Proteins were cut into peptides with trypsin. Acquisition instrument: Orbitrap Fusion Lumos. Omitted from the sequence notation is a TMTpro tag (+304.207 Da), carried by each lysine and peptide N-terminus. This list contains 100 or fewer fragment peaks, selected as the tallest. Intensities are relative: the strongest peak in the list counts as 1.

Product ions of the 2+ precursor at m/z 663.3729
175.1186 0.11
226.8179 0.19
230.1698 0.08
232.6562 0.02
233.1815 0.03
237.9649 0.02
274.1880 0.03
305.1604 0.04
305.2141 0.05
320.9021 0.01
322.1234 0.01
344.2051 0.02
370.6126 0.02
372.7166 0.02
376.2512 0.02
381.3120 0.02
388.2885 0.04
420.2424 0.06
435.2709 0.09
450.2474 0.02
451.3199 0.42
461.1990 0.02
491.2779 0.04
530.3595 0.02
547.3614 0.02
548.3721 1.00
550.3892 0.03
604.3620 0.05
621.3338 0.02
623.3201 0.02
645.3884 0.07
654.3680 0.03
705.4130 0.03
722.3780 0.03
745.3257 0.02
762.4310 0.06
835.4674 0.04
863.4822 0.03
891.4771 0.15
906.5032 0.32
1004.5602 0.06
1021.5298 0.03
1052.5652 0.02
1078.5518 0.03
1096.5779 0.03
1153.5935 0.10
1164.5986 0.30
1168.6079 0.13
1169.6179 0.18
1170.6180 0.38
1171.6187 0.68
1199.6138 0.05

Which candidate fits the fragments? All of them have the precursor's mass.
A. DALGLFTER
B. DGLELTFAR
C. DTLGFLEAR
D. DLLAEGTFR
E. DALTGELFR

Candidate E, DALTGELFR. b and y ions with a match: 7 for A, 3 for B, 3 for C, 4 for D and 13 for E.

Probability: 0.99
Annotation:
y1 +R: 175.1186
y3 +LF: 435.2709
y5 +GE: 621.3338
y6 +T: 722.3780
y7 +L: 835.4674
y8 +A: 906.5032
b1 +D: 420.2424
b2 +A: 491.2779
b3 +L: 604.3620
b4 +T: 705.4130
b5 +G: 762.4310
b6 +E: 891.4771
b7 +L: 1004.5602
y2-NH3: 305.1604
a6: 863.4822
precursor-H2O^2: 654.3680
cleaved tag: 305.2141